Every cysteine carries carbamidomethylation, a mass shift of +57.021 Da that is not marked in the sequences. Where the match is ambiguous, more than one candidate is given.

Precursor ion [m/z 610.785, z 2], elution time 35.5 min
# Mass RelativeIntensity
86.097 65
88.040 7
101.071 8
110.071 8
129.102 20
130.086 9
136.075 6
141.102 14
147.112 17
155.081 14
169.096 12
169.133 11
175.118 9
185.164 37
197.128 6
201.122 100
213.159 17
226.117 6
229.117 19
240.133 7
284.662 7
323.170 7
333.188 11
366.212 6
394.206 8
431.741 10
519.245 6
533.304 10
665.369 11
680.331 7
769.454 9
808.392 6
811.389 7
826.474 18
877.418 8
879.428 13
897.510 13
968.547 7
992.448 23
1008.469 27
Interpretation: DIDGNETSLEK
Assignment confidence: 0.90
PTMs: none
Formula: C49H81N13O23
Theoretical neutral mass: 1219.5568 Da
Share of listed intensity explained: 44%
Source protein: Glutathione peroxidase (K9US36)
Species: Sparus aurata
Measured neutral mass: 1219.555 Da
Order not shown by the fragments: D1-I2, G4-E10
Assignments: 86.097 imm(L/I), 88.040 a1, 129.102 y1-H2O, 130.086 y1-NH3, 147.112 y1, 201.122 a2, 229.117 b2, 877.418 y8, 992.448 y9
Probable second peptide in the scan: IVEAQQETFR (2+, m/z 610.82): 175.118 y1, 213.159 b2, 680.331 y5, 808.392 y6, 879.428 y7, 1008.469 y8

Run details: The analysed material came from Sparus aurata. Sample details: material: skin mucus; treatment: hypoxia. The proteins underwent trypsin digestion. The instrument was Q Exactive.